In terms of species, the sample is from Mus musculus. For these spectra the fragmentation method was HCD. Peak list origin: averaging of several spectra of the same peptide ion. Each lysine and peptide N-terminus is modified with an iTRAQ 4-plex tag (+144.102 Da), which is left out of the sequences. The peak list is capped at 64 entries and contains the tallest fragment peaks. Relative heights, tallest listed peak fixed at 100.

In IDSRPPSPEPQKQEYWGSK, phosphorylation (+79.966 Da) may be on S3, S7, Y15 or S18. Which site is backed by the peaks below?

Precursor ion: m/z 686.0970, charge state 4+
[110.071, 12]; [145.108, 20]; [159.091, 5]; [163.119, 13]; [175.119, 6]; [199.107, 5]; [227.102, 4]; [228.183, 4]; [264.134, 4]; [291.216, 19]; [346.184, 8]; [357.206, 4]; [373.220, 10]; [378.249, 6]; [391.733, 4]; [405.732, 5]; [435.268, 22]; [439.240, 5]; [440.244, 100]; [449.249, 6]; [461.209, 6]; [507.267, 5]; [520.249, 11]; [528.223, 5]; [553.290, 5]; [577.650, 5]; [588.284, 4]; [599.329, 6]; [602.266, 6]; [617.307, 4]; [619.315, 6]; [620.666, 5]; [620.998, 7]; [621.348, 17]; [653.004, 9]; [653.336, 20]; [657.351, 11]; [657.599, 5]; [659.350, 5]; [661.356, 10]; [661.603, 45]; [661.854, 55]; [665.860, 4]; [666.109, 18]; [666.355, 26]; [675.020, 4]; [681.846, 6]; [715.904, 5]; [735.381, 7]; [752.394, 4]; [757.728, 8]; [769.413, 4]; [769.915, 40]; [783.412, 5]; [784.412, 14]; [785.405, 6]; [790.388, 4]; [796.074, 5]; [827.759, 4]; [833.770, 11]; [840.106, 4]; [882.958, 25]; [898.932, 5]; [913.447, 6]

The observation of b5(2+) at 357.206 and b6(2+) at 405.732 is consistent with S7 and inconsistent with S3. A modification at S7 accounts for y10(2+) at 769.915, y5 at 784.412 and y12(2+) at 882.958, whereas one at Y15 does not. Checked against y3 at 435.268, y10(2+) at 769.915 and y12(2+) at 882.958: S7 fits, no fit for S18. The site is S7, that is, IDSRPPS(+79.97)PEPQKQEYWGSK.

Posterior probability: 0.99
Fragment ions: cleaved tag = 145.108, immonium W = 159.091, internal-PE-CO = 199.107, internal-PE = 227.102, y1 = 291.216, b5(2+) = 357.206, b2 = 373.220, y2 = 378.249, b6(2+) = 405.732, y3 = 435.268, b7-H3PO4(2+) = 440.244, b9-H3PO4(2+) = 553.290, b4-NH3 = 599.329, y4 = 621.348, y8(2+) = 657.351, prec-H3PO4(4+) = 661.603, prec-H3PO4(4+)+i = 661.854, prec-NH3(4+) = 681.846, y10(2+) = 769.915, y5 = 784.412, y5+i = 785.405, y17(3+) = 790.388, y12(2+) = 882.958, y6 = 913.447